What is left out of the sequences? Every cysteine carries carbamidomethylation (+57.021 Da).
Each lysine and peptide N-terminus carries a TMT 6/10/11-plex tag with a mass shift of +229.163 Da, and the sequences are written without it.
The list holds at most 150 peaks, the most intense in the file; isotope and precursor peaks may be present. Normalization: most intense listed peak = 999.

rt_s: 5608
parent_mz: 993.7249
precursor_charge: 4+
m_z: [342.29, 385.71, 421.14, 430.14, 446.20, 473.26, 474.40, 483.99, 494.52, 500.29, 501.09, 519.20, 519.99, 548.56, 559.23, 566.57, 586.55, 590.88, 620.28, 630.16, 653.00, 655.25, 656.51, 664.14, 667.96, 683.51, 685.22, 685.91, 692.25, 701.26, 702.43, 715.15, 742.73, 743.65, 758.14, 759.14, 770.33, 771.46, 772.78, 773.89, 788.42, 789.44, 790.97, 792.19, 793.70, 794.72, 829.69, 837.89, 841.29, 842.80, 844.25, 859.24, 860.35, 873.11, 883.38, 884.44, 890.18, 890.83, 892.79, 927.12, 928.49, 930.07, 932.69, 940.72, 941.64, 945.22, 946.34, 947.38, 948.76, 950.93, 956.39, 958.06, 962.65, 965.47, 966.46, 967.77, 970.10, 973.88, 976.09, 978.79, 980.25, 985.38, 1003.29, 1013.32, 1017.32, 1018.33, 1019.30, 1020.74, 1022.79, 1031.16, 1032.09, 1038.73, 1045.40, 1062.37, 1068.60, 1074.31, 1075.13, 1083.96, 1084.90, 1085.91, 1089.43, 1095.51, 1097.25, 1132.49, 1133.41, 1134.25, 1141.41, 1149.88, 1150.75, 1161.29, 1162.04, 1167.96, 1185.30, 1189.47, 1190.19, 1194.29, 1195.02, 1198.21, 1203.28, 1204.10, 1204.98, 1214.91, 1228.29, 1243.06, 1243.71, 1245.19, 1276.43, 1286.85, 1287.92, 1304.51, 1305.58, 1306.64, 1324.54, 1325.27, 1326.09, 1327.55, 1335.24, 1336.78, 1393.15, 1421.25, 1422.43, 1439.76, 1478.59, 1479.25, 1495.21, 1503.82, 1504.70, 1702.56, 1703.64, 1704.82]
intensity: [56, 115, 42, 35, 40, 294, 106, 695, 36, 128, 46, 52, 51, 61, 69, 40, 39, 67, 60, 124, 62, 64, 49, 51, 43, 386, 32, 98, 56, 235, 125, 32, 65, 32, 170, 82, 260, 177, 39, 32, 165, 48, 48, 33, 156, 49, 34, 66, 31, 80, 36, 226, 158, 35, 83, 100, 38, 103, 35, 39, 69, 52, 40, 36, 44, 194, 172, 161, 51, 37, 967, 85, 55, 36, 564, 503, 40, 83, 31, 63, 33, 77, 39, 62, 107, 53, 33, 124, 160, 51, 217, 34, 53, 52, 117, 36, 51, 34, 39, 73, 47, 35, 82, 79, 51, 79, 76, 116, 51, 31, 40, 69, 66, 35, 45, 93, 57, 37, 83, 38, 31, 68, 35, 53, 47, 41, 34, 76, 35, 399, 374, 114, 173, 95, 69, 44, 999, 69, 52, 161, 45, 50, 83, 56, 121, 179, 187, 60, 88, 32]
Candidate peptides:
* AEEAASASADGDPSGEEEEPEVTSSDTGAPVSPLPK - 99%
Modifications: only the fixed ones; Theoretical neutral mass: 3970.8697 Da; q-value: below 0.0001; Protein: Dystrophia myotonica WD repeat-containing protein (Dmwd, Q08274); Position in protein: 380-415; Species: Mus musculus; Neutral mass: 3970.870 Da; Residues the ladder does not order: A1-E2, S8-A9, P13-E16, P20-E21, T23-A29, P30-S32, P33-L34, P35-K36
Assignments: b2 at 430.14 | y2 at 473.26 | y2 isotope at 474.40 | y7^2+ at 483.99 | b3 at 559.23 | b4 at 630.16 | y4 at 683.51 | b5 at 701.26 | b5 isotope at 702.43 | y5 or b6-18 at 770.33 | b6 at 788.42 | b6 isotope at 789.44 | y15^2+ at 842.80 | b7 at 859.24 | b7 isotope at 860.35 | y17^2+ at 956.39 | b18-18^2+ at 958.06 | y7 at 966.46 | b9 at 1017.32 | b9 isotope at 1018.33 | y18^2+ at 1020.74 | b10 at 1132.49 | b10 isotope at 1133.41 | y20^2+ at 1149.88 | b11 at 1189.47 | b22^2+ at 1194.29 | b12 at 1304.51 | b12 isotope at 1305.58 | y27^2+ at 1478.59 | b29^2+ at 1503.82 | y28-18^2+ at 1504.70

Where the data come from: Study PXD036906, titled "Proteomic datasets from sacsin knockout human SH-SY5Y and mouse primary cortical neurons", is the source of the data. The sample under study is from Mus musculus. Enzyme: trypsin. The peptide ions were fragmented by CID. The fragment scans are low resolution (about ±0.5 m/z).